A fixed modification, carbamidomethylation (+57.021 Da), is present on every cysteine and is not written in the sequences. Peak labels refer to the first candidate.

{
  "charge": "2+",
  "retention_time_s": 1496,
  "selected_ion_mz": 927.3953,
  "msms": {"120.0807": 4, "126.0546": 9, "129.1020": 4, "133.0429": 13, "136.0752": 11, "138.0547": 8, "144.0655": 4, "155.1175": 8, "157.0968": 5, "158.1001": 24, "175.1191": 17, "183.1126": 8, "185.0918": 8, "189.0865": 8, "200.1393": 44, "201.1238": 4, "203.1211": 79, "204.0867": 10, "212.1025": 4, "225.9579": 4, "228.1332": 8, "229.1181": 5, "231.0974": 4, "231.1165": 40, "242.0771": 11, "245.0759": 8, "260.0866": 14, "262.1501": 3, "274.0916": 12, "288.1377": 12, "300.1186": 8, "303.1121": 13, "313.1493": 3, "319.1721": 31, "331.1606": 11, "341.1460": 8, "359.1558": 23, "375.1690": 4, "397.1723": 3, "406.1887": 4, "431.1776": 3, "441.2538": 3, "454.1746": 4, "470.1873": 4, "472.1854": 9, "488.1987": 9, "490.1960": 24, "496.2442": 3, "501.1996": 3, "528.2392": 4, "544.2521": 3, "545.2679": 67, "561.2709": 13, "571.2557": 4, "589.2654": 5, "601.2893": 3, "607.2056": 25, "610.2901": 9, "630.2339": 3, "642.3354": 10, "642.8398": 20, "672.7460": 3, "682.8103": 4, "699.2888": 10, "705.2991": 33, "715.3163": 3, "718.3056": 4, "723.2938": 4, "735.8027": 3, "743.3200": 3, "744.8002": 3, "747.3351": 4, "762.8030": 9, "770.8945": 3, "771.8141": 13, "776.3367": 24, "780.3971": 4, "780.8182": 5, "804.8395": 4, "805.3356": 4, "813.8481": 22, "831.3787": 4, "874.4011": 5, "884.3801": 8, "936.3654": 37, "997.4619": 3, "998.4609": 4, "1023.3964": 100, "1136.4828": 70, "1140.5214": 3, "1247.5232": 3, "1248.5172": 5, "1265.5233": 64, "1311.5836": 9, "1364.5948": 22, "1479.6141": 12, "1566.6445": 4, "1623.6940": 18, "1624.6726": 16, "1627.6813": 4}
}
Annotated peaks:
175.1191,y1
262.1501,y2
319.1721,y3
545.2679,y5
705.2991,y6
776.3367,y7
936.3654,y8
1023.3964,y9
1136.4828,y10
1265.5233,y11
1364.5948,y12
1479.6141,y13
1566.6445,y14
231.1165,b2
288.1377,b3
375.1690,b4
490.1960,b5
589.2654,b6
718.3056,b7
528.2392,y5-NH3
1247.5232,y11-H2O
472.1854,b5-H2O
571.2557,b6-H2O
203.1211,a2
561.2709,a6
129.1020,int. VG-CO
157.0968,int. VG
183.1126,int. LS-H2O
201.1238,int. LS
229.1181,int. VE
242.0771,int. GSD-H2O
260.0866,int. GSD
359.1558,int. VGSD
431.1776,int. SDVE
133.0429,immonium C(cam)
1248.5172,y11-H2O M+1
Call: MVGSDVELSCACPEGSR
Confidence in the match: 99%
Modifications: only the fixed ones
Calculated mass: 1852.7754 Da
Matched intensity: 61%
Bond coverage: 14 of 16
Protein match: ICOS ligand (ICOSLG, O75144)
Precursor neutral mass: 1852.776 Da
Stretches of unproven order: M1-V2, P13-E14

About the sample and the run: Taxon: Homo sapiens. The sample: material: urine; clinical group: healthy; extract: protein fraction (ultrafiltration retentate, digested); fraction: fraction 3-5; method: LC-MS/MS, Q Exactive. Dissociation method: HCD.